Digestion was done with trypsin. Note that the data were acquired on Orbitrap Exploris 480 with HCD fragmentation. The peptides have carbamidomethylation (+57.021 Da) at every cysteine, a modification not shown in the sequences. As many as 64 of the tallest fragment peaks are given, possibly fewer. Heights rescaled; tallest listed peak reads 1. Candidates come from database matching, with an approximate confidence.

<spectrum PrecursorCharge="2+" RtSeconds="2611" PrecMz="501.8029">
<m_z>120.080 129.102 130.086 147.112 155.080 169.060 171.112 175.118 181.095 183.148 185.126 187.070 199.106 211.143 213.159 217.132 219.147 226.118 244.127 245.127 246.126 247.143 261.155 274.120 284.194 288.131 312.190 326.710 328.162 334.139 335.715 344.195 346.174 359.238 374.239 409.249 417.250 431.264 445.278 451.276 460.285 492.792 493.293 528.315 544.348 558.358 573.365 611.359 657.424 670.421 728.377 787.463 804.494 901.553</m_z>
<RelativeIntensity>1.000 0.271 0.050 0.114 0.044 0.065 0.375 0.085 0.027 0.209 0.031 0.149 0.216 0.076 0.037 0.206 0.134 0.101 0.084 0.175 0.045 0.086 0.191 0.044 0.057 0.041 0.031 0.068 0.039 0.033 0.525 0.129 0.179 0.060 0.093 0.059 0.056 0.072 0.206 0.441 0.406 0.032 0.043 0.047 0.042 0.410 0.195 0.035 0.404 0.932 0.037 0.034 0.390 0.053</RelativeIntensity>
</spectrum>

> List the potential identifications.
TPFVIALNK (near certain)

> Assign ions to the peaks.
147.112 → y1+
261.155 → y2+
374.239 → y3+
445.278 → y4+
558.358 → y5+
657.424 → y6+
804.494 → y7+
901.553 → y8+
451.276 → y8++
199.106 → b2+
346.174 → b3+
129.102 → y1-H2O+
130.086 → y1-NH3+
244.127 → y2-NH3+
787.463 → y7-NH3+
181.095 → b2-H2O+
328.162 → b3-H2O+
611.359 → b6-H2O+
171.112 → a2+
492.792 → precursor-H2O++
493.293 → precursor-NH3++
185.126 → int IA
213.159 → int VI
217.132 → int PF-CO
219.147 → int FV-CO
245.127 → int PF
247.143 → int FV
284.194 → int VIA
344.195 → int PFV
431.264 → int FVIA
528.315 → int PFVIA
120.080 → imm(F)

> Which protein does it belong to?
Eukaryotic translation initiation factor 5B (iffb-1, G5EGT7), residues 602 to 610.